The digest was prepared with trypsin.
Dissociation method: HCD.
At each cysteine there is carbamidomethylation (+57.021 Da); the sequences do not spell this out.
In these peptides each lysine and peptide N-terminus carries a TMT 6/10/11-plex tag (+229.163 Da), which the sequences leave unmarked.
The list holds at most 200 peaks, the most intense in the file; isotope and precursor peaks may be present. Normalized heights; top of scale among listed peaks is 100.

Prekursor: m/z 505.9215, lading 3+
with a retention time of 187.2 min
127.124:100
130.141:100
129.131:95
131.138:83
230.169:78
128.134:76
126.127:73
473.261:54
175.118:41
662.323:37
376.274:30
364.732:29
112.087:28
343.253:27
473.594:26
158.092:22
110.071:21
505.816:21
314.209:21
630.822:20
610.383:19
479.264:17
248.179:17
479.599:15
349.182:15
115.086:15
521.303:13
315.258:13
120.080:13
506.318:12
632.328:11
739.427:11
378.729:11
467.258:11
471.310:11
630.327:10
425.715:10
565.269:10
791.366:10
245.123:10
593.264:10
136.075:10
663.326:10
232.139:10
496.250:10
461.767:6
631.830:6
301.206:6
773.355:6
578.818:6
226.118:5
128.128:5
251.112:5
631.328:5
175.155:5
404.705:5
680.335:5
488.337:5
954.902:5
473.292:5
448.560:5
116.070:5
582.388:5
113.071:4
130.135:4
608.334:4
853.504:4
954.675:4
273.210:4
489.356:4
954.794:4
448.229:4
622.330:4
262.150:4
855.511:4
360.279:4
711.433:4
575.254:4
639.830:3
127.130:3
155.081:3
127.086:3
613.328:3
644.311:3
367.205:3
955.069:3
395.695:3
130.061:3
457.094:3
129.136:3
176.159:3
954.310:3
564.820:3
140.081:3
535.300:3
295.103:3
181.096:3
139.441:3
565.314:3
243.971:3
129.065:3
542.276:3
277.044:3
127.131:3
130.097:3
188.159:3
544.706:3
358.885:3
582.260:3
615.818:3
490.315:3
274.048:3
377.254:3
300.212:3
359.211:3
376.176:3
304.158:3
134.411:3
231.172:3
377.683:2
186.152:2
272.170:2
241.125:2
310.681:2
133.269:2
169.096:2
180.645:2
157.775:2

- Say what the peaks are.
  175.118: y1, 262.150: y2, 349.182: y3, 496.250: y4, 343.253: b1, 471.310: b2, 314.209: b3^2, 378.729: b4^2, 853.504: b5, 158.092: y1-NH3, 245.123: y2-NH3, 565.269: y5-H3PO4, 662.323: y6-H3PO4, 791.366: y7-H3PO4, 610.383: b3-NH3, 739.427: b4-NH3, 461.767: b6-H3PO4^2, 535.300: b7-H3PO4^2, 578.818: b8-H3PO4^2, 622.330: b9-H3PO4^2, 315.258: a1, 473.261: precursor-H3PO4^3, 112.087: R-NH3 immonium, 120.080: F immonium, 230.169: cleaved tag, 126.127: reporter ion, 127.124: reporter ion, 127.130: reporter ion, 127.131: reporter ion, 128.128: reporter ion, 128.134: reporter ion, 129.131: reporter ion, 129.136: reporter ion, 130.135: reporter ion, 130.141: reporter ion, 131.138: reporter ion, 231.172: cleaved tag 13C, 473.594: precursor-H3PO4^3 13C, 663.326: y6-H3PO4 13C

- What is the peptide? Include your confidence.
  LQREPS(+79.97)FSSR
Confidence in the match: confident